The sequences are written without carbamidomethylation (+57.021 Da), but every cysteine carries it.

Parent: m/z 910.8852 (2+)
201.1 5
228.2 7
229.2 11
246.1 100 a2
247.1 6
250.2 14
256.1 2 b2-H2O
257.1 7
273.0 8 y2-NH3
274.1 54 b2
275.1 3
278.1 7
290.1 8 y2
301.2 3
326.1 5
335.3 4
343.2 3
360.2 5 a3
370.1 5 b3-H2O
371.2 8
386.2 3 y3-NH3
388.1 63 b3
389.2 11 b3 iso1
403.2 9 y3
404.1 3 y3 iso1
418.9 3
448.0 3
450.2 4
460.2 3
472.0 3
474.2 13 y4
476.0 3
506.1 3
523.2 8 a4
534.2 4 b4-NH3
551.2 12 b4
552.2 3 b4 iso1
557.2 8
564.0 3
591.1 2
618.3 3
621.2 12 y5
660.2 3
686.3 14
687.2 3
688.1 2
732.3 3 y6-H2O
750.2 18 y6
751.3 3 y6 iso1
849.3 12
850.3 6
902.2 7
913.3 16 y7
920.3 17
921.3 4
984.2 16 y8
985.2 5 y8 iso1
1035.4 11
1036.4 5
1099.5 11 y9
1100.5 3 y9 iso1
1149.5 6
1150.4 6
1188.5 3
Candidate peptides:
* CLNYGNDAYEM[Oxidation]ALDR (high, 99%)
Mods: oxidation on M11
Molecular formula: C75H113N21O28S2
Mass error: +2.9 ppm
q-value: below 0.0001
Protein: Uncharacterized protein YerC (yerC, Q7BVT7)
Location: 79-93
Precursor neutral mass: 1819.756 Da
Order taken from the database: C1-L2, G5-N6, D14-R15

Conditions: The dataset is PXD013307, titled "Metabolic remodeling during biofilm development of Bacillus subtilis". The biological source of the sample is Bacillus subtilis subsp. subtilis NCIB 3610 = ATCC 6051 = DSM 10. Experimental condition: strain: NCIB 3610; material: pellicle biofilm cells; time: 32 h. Digestion: trypsin. Fragment ions were generated by HCD. Expect fragment mass errors of up to 0.5 m/z.